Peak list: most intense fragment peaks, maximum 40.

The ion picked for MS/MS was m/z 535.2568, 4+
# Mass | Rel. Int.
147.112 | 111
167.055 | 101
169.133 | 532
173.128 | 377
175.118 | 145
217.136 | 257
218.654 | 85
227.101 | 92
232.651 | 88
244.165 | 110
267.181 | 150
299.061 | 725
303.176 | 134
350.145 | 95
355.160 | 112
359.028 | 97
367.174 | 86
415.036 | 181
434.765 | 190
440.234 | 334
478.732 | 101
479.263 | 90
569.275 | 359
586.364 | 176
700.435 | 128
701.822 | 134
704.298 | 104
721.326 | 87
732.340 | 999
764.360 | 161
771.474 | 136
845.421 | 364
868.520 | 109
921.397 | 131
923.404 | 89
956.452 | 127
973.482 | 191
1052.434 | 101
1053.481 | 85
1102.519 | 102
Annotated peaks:
175.12 → y1+ +R
303.18 → y2+ +Q
440.23 → y3+ +H
569.28 → y4+ +E
732.34 → y5+ +Y
845.42 → y6+ +I
973.48 → y7+ +Q
1102.52 → y8+ +E
764.36 → y12++
956.45 → y7-NH3+
478.73 → y7-NH3++
217.14 → a2+
227.10 → int. PE
355.16 → int. PEQ
Top candidate: LMQTHPEQAEQIYEHQR
Chance of being right: 0.99
Calculated monoisotopic mass: 2137.0011 Da; Mass error: -1.4 ppm; Explained intensity: 45%; Backbone bonds with an ion: 9 of 16; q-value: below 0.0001; Protein match: SPTA (MEDL_68691, A0A8S3VPY6); Location: 1283-1299; Protein's organism: Mytilus edulis; Observed mass: 2136.998 Da; Order taken from the database: L1-H5, P6-A9

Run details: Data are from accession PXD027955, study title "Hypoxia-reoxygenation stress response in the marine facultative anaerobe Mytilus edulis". Biological source: Mytilus edulis. Experimental condition: material: digestive gland mitochondria; extract: phosphoprotein enrichment; treatment: hypoxia-reoxygenation (10 min anoxia, 15 min reoxygenation). For digestion, trypsin was used. Instrument = Q Exactive.